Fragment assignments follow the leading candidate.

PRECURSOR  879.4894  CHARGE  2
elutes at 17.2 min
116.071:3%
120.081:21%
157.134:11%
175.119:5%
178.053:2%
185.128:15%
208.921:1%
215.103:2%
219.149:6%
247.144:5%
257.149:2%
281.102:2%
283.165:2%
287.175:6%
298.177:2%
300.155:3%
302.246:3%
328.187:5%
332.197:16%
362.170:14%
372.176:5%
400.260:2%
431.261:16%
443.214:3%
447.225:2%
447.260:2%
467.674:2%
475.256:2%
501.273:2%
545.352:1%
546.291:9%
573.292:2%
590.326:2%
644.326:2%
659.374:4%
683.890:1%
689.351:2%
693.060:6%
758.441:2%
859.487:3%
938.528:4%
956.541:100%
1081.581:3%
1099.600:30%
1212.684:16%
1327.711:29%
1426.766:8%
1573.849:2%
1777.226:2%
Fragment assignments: 175.12 = y(1) +R, 758.44 = y(6), 859.49 = y(7) +T, 956.54 = y(8) +P, 431.26 = b(4), 546.29 = b(5) +D, 659.37 = b(6) +L, 1099.60 = b(10), 1212.68 = b(11) +I, 1327.71 = b(12) +D, 938.53 = y(8)-H2O, 1081.58 = b(10)-H2O, 219.15 = internal VF-CO, 247.14 = internal VF, 257.15 = internal LE(+14.02), 298.18 = internal PTV, 328.19 = internal VID, 372.18 = internal DLE(+14.02), 475.26 = internal VFID, 120.08 = imm(F)
Proposed peptide: AVFIDLE(+14.02)PTVIDE(+14.02)IR - 80%; AVFIDLE(+14.02)PTVID(+14.02)EIR - 5%
The peaks do not settle the modification site.
Measured neutral mass: 1756.964 Da

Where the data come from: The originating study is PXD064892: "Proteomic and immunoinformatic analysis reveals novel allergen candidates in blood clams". The enzyme used for digestion was trypsin. Spectra from Orbitrap Exploris 240.